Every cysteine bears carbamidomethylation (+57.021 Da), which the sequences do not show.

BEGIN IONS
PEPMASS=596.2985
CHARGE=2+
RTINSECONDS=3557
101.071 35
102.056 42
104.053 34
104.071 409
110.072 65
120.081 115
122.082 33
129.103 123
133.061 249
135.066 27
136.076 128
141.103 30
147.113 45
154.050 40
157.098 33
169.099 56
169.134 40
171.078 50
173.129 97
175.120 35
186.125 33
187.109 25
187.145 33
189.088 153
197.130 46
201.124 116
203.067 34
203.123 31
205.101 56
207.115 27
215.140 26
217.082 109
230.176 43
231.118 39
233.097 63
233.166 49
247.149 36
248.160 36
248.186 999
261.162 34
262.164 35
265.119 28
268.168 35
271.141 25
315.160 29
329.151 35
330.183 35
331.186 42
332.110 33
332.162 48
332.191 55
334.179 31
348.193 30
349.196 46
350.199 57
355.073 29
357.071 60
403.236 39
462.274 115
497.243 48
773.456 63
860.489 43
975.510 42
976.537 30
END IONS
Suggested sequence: SEDSPLTPFAK
Probability: 0.99
Not ruled out: none in contention
Elemental formula: C53H82N12O19
Theoretical neutral mass: 1190.5819 Da
Mass error: +0.4 ppm
Explained intensity: 22%
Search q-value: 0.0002
Organism: Marchantia polymorpha
Peak assignments: 102.056 (imm(E)) | 120.081 (imm(F)) | 129.103 (y1-H2O) | 147.113 (y1) | 189.088 (a2) | 201.124 (y2-NH3) | 217.082 (b2) | 332.110 (b3) | 348.193 (y3-NH3) | 462.274 (y4) | 773.456 (y7) | 860.489 (y8) | 975.510 (y9)

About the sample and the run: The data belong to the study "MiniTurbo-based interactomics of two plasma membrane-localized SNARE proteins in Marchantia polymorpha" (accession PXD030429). The biological material was derived from Marchantia polymorpha. Streptavidin or Myc-Trap pulldown, on-bead trypsin digestion, stage-tip desalting; nanoLC C18 (EASY-nLC) coupled to Q Exactive (Plus), DDA Top10/Top15 HCD. For digestion, trypsin was used. Peptides were fragmented with HCD and the spectra were recorded on Q Exactive.